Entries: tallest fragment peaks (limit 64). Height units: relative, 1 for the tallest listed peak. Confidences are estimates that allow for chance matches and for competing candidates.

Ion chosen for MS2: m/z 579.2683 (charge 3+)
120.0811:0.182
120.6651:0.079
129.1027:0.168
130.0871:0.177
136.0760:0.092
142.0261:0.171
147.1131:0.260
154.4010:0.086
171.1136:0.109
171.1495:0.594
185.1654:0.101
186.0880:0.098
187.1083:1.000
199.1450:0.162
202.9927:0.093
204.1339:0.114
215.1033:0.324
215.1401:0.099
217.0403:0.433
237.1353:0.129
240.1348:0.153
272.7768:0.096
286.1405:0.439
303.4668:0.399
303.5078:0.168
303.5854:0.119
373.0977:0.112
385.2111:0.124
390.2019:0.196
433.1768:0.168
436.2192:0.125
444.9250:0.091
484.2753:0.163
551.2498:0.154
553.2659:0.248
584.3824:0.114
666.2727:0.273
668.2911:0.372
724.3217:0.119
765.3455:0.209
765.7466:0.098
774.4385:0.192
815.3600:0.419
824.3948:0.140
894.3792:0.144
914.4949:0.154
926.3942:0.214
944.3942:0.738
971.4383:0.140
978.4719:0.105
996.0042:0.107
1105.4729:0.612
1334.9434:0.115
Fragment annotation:
147.1131 y1
436.2192 y3
551.2498 y4
666.2727 y5
765.3455 y6
894.3792 y7
1105.4729 y9
199.1450 b2
484.2753 b5
971.4383 b9
129.1027 y1-H2O
130.0871 y1-NH3
824.3948 b8-H2O
171.1495 a2
286.1405 internal-DGL
385.2111 internal-VDGL
433.1768 internal-DGLM(ox)
Putative peptide: VVDGLM(ox)PNEVDDSW(ox)K
Posterior probability: 0.75
Competing matches: none close

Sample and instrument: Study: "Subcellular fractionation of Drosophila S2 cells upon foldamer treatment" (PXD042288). This one is from Drosophila melanogaster. Sample conditions: material: cultured cells; medium: Schneider's Drosophila medium; time: 48 h. The protein sample was treated with trypsin for digestion. How were the spectra acquired? On Q Exactive HF, using HCD.